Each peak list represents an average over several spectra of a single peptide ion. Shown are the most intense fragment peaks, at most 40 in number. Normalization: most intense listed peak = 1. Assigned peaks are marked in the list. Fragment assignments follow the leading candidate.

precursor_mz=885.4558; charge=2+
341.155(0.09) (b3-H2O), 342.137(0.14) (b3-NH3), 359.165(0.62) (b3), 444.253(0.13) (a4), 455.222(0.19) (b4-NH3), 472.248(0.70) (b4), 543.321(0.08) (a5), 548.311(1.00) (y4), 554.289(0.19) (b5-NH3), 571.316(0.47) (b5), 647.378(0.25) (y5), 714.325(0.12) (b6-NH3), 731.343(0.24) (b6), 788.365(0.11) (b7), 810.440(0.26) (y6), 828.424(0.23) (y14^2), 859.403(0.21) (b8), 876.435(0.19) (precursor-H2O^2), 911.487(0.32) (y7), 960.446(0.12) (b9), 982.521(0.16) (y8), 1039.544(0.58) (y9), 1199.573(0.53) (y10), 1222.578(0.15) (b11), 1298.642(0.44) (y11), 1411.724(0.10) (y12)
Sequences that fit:
  NPFIVC(+57.02)GATYVPIYR (0.99)
Mods: carbamidomethylation on C6 | Molecular formula: C83H124N20O21S | Share of listed intensity explained: 100%

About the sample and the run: The sample analysed here came from Zea mays. Fragmented using CID.